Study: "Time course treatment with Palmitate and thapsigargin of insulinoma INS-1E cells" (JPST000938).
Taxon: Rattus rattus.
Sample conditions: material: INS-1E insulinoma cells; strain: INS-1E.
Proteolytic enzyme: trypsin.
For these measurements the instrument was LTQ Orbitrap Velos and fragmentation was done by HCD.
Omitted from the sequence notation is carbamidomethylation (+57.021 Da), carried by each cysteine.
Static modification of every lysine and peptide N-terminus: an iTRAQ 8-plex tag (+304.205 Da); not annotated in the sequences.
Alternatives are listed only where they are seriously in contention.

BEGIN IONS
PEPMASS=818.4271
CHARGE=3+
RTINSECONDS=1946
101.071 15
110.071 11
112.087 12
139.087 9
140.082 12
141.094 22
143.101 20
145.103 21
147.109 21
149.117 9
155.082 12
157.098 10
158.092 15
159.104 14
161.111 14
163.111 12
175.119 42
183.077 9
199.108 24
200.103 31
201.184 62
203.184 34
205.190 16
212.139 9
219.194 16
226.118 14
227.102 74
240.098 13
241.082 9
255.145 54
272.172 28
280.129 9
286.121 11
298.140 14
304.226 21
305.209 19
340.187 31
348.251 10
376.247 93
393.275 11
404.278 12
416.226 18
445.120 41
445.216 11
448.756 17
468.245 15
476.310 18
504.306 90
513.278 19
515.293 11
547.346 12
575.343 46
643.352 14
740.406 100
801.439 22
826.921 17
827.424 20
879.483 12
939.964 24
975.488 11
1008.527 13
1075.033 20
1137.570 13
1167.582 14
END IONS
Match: AQAPELQQEEERPGAVGSPR
Assignment confidence: 99%
Modifications: only the fixed ones
Elemental formula: C96[13C]7H169N32[15N]O36
Theoretical neutral mass: 2452.2613 Da
Precursor mass error: -0.8 ppm
Explained intensity: 68%
Backbone bonds with an ion: 12 of 19
Protein: IQ motif and SEC7 domain-containing protein 3 (Iqsec3, Q76M68)
Labelled peaks: 101.071 immonium Q; 112.087 immonium R-NH3; 155.082 internal PG; 157.098 internal VG; 158.092 y1-NH3; 175.119 y1; 199.108 internal PE-CO; 200.103 y4-NH3 2+; 226.118 internal PGA; 227.102 internal PE; 255.145 y2-NH3; 272.172 y2; 280.129 internal APE-H2O; 298.140 internal APE; 305.209 tag ion; 340.187 internal PEL; 348.251 a1; 376.247 b1; 416.226 y4; 448.756 y9 2+; 468.245 internal PELQ; 476.310 a2; 504.306 b2; 513.278 y10 2+; 515.293 y5; 547.346 a3; 575.343 b3; 643.352 y7; 740.406 y8; 801.439 b5; 826.921 y15 2+; 827.424 y15 2+ M+1; 879.483 y9-NH3; 939.964 y17 2+; 975.488 y18 2+; 1008.527 y10-NH3; 1137.570 y11-NH3